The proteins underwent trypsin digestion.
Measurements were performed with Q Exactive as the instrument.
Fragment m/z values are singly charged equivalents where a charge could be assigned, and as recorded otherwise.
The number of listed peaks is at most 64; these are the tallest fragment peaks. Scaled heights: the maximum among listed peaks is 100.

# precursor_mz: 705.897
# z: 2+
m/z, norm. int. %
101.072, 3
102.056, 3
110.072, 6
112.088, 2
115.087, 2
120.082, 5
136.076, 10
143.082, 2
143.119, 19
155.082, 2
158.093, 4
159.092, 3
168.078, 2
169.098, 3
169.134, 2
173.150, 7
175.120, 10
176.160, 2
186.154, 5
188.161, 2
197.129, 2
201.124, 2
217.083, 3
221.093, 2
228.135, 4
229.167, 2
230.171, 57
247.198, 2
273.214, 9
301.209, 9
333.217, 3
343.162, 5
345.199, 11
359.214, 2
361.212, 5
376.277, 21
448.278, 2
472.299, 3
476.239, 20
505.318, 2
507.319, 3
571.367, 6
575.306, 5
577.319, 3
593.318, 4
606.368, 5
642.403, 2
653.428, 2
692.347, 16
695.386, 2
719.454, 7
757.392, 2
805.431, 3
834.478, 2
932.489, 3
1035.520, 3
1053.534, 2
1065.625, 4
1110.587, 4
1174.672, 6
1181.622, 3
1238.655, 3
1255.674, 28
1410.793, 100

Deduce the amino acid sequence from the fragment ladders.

The uncharged mass of the precursor at m/z 705.897 (2+) is 1409.779 Da.

y series, read from the C-terminus, starting from water plus a proton (19.018):
y1 376.277: +357.259 = K(+229.16)
y2 505.318: +129.041 = E
y3 606.368: +101.050 = T
y4 719.454: +113.086 = L/I
y5 834.478: +115.024 = D
y7 1110.587: +276.109 = tentatively E + F, order unknown
Difference between MH+ and the last y ion: 300.20 = A with the terminal +229.16

Reading from the N-terminal end, the b series starts at a proton (1.007):
b1 301.209: +300.202 = A with the terminal +229.16
b2 448.278: +147.069 = F
b3 577.319: +129.041 = E
b4 692.347: +115.028 = D
b5 805.431: +113.084 = L/I
b7 1035.520: +230.089 = tentatively E + T, or M + V, order unknown
What is left from the last b ion to MH+ less water: 357.26 = K(+229.16)

Calculated mass 1409.781 Da; matched peptide (+229.16)-AFEDITEK(+229.16). The steps do not tell L from I, so the letters chosen there are not shown by the ladders.

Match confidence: 0.99
Annotated peaks:
102.056	imm E
120.082	imm F
230.171	cleaved tag
273.214	a1
301.209	b1
376.277	y1
448.278	b2
505.318	y2
577.319	b3
606.368	y3
692.347	b4
719.454	y4
805.431	b5
834.478	y5
1035.520	b7
1110.587	y7
1410.793	parent